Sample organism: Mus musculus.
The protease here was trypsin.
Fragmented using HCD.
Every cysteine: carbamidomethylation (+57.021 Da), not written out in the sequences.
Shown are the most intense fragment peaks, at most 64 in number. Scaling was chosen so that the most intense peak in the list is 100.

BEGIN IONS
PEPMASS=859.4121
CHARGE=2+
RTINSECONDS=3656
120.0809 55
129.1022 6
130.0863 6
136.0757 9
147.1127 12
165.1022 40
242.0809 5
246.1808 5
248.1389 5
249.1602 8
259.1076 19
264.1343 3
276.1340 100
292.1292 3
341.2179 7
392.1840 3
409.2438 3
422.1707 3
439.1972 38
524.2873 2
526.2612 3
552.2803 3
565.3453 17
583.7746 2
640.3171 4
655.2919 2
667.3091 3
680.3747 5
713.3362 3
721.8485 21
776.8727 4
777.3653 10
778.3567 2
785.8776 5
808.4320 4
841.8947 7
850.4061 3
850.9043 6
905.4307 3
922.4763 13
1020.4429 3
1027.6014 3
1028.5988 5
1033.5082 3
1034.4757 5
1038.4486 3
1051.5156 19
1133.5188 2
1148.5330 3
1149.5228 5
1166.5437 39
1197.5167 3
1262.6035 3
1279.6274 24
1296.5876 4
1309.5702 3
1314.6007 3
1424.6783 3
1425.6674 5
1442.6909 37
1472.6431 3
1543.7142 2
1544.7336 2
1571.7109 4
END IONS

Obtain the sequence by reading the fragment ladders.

The precursor at m/z 859.4121, charge 2+, has a neutral mass of 1716.810 Da.

Start at 19.018 (water plus a proton) and follow the y series from the C-terminus:
y1 147.1127: +128.0949 = K
y2 246.1808: +99.0681 = V
y3 409.2438: +163.0630 = Y
y4 565.3453: +156.1015 = R
y5 680.3747: +115.0294 = D
y6 808.4320: +128.0573 = Q
y7 922.4763: +114.0443 = N
y8 1051.5156: +129.0393 = E
y9 1166.5437: +115.0281 = D
y10 1279.6274: +113.0837 = L/I
y11 1442.6909: +163.0635 = Y
How far from the last y ion to MH+? 275.13 = possibly F + Q, or K + M(+15.99)

From the N-terminus, the b series, with one proton (1.007) as its origin:
b2 276.1340: +275.1267 = possibly F + Q, or K + M(+15.99)
b3 439.1972: +163.0632 = Y
b4 552.2803: +113.0831 = L/I
b5 667.3091: +115.0288 = D
b 1038.4486: +371.1395 = a gap of unknown composition
b 1309.5702: +271.1216 = possibly D + R
b 1472.6431: +163.0729 = Y
b 1571.7109: +99.0678 = V
Subtracting water and the last b ion from MH+: 128.10 = K

Partial sequence: (275.1267 Da)YLDENQDRYVK. L is written for L/I.

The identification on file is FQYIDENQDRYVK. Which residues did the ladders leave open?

275.1267 = FQ (calculated 275.127)
The whole peptide comes to 1716.811 Da, against 1716.810 measured.

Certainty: confident, 99%
Annotated peaks: 120.08 imm(F), 129.10 y1-18, 130.09 y1-17, 136.08 imm(Y), 147.11 y1, 246.18 y2, 248.14 a2, 259.11 b2-17, 264.13 internal QY-28, 276.13 b2, 292.13 internal QY, 392.18 internal YID, 409.24 y3, 422.17 b3-17, 439.20 b3, 524.29 a4, 526.26 y8^2+, 552.28 b4, 565.35 y4, 583.77 y9^2+, 640.32 y10^2+, 655.29 b10^2+, 667.31 b5, 680.37 y5, 713.34 y11-17^2+, 721.85 y11^2+, 776.87 y12-18^2+, 785.88 y12^2+, 808.43 y6, 850.41 precursor-18^2+, 850.90 precursor-17^2+, 922.48 y7, 1020.44 b8-18, 1033.51 y8-18, 1038.45 b8, 1051.52 y8, 1148.53 y9-18, 1149.52 y9-17, 1166.54 y9, 1262.60 y10-17, 1279.63 y10, 1309.57 b10, 1424.68 y11-18, 1425.67 y11-17, 1442.69 y11, 1472.64 b11, 1543.71 a12, 1571.71 b12